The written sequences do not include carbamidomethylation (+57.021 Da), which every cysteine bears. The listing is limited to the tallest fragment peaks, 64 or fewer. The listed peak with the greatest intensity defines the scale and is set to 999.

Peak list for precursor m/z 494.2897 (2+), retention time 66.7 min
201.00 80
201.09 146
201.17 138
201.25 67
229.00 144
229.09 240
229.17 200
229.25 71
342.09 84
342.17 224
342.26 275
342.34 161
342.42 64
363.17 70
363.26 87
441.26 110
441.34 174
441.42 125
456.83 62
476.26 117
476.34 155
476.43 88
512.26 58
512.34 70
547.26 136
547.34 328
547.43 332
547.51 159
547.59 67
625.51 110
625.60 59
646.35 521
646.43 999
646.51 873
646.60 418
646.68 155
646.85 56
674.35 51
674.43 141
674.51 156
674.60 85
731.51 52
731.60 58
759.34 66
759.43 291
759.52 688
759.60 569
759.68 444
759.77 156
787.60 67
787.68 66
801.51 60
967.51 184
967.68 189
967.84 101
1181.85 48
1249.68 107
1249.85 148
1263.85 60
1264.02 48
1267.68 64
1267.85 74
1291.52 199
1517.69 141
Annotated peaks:
201.09  a2
229.09  b2
342.26  b3
363.26  y3
441.34  b4
476.34  y4
512.34  b5
547.43  y5
625.51  b6
646.43  y6
759.52  y7
Proposed sequence: DLIVAITDK (prob. 90%)
Modifications: none
Chemical formula: C44H78N10O15
Matched intensity: 28%
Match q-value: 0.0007
Source protein: Glucose-6-phosphate isomerase (pgi, Q6MTA3)
Order taken from the database: D1-L2, T7-K9

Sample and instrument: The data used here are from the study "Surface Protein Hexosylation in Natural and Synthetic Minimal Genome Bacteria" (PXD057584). The study covers Mycoplasmoides genitalium G37 and Mycoplasma mycoides subsp. capri str. GM12. The study tests whether the surface protein hexosylation system, which uses hexoses cleaved from exogenous oligosaccharides, is conserved in minimal-genome mycoplasmas, including the synthetic minimal bacterium JCVI-Syn3A. Membrane-enriched proteins were digested and analysed by LC-MS/MS to find hexosylated peptides and sites. Stationary-phase cells grown in SP4 with maltose, PBS-washed, osmotically lysed, membranes pelleted at 36,000 x g; Rapigest, reduction/alkylation, trypsin/Lys-C digest, C18 cleanup; nanoLC C18 on Orbitrap Velos Pro, top-18 CID DDA. Experimental condition: strain: JCVI-Syn3A; material: membrane-enriched cell fraction; genotype: synthetic minimal genome; medium: SP4 medium with 3 mg/mL maltose; time: stationary phase; extract: trypsin/Lys-C digest, C18 cleanup. The peptides result from digestion with trypsin. Source instrument: LTQ Orbitrap Velos Pro. Fragment tolerance: 0.5 m/z.